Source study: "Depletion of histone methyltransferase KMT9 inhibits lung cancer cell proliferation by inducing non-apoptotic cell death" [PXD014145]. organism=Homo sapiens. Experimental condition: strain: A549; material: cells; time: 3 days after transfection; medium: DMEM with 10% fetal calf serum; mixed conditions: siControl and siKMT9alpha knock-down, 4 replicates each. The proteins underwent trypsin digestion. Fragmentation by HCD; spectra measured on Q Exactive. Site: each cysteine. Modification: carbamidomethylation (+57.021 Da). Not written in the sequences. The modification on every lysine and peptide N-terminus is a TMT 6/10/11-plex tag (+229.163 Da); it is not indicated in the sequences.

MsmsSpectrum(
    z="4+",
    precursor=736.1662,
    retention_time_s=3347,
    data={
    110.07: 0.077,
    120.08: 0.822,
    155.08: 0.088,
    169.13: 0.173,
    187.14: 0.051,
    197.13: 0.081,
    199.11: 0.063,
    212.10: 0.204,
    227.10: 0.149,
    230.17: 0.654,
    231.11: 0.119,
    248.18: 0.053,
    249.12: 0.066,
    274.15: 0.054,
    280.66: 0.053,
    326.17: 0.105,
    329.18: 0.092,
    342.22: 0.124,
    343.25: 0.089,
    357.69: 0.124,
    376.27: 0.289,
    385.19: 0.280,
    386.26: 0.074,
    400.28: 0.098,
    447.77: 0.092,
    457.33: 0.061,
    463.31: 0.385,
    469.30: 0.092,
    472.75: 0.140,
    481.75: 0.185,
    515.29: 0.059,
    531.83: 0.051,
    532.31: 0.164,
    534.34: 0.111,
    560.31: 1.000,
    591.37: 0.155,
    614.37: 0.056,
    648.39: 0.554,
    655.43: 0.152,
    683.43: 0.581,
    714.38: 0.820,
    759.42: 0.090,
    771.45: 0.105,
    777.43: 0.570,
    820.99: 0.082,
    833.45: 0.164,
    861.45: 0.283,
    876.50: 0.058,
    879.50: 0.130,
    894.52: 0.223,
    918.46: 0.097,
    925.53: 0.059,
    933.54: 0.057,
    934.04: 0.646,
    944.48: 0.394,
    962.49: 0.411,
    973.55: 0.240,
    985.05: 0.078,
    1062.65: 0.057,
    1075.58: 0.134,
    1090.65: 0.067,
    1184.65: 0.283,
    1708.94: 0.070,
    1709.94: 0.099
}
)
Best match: LGCPGFTLPEVKPNPVEGGASK
Posterior probability: 0.99
Also possible: -
PTMs: only the fixed ones
Elemental formula: C124[13C]12H220N29[15N]3O37S
Theoretical neutral mass: 2940.6351 Da
Cleavages seen: 18 of 21
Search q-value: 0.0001
Precursor neutral mass: 2940.636 Da
Order not fixed by the main ion series: P4-G5, P9-E10, P13-N14
Fragment ions: {"y1": 376.27, "y2": 463.31, "y3": 534.34, "y4": 591.37, "y5": 648.39, "y6": 777.43, "y7": 876.50, "y8": 973.55, "y10": 1184.65, "y11++": 771.45, "y12++": 820.99, "y14++": 934.04, "b1": 343.25, "b2": 400.28, "b3": 560.31, "b5": 714.38, "b6": 861.45, "b7": 962.49, "b8": 1075.58, "b12++": 879.50, "b14++": 985.05, "y6-H2O": 759.42, "y14-NH3++": 925.53, "b7-H2O": 944.48, "a3": 532.31, "a6": 833.45, "int PG": 155.08, "int PV-CO": 169.13, "int PV": 197.13, "int PE-CO": 199.11, "int PN": 212.10, "int PE": 227.10, "int FT-H2O": 231.11, "int FT": 249.12, "int PEV": 326.17, "int VK": 457.33, "int PEVK": 683.43, "int PEVKPN": 894.52, "immonium F": 120.08, "whole tag": 230.17}